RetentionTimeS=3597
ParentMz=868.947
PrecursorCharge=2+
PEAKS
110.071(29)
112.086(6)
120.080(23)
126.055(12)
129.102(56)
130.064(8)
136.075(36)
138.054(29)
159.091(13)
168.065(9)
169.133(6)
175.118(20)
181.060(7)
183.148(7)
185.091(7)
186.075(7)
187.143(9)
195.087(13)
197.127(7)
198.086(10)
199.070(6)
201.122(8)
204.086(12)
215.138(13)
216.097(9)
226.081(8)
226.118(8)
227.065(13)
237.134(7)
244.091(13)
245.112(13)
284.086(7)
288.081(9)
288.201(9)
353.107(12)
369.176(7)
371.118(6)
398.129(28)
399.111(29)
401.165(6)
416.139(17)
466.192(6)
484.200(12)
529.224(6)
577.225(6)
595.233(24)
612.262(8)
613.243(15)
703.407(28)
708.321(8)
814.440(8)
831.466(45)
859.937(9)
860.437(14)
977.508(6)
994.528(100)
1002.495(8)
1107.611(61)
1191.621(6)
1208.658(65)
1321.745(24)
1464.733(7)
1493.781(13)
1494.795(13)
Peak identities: 175.118 (y1 +R) | 288.201 (y2 +L) | 703.407 (y6) | 831.466 (y7 +Q) | 994.528 (y8 +Y) | 1107.611 (y9 +L) | 1208.658 (y10 +T) | 1321.745 (y11 +L) | 1493.781 (y13 +GD) | 244.091 (b2 +QD) | 416.139 (b4 +GD) | 529.224 (b5 +L) | 814.440 (y7-NH3) | 977.508 (y8-NH3) | 1191.621 (y10-NH3) | 226.081 (b2-H2O) | 227.065 (b2-NH3) | 284.086 (b3-NH3) | 398.129 (b4-H2O) | 399.111 (b4-NH3) | 612.262 (b6-H2O) | 613.243 (b6-NH3) | 216.097 (a2) | 859.937 (precursor-H2O(2+)) | 187.143 (int LT-CO) | 197.127 (int LT-H2O) | 215.138 (int LT) | 288.081 (int DGD) | 401.165 (int DGDL) | 112.086 (R-NH3 immonium) | 136.075 (Y immonium) | 860.437 (precursor-H2O(2+) iso1) | 1494.795 (y13 iso1)
First choice: QDGDLTLYQSNTILR
Probability correct: 0.99
Formula: C74H121N21O27
Intensity explained: 63%
Bonds covered: 9 of 14
Protein match: Glutathione S-transferase P (GSTP1, P09211)
Protein's organism: Homo sapiens

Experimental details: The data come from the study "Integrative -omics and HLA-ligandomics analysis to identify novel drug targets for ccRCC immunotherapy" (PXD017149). Material from Homo sapiens was analysed. Sample conditions: material: tumor tissue; clinical group: clear cell renal cell carcinoma; extract: HLA class II peptides (Tü39 and L243 immunoprecipitation). No protease was used to prepare these peptides. How were the spectra acquired? On LTQ Orbitrap, using HCD.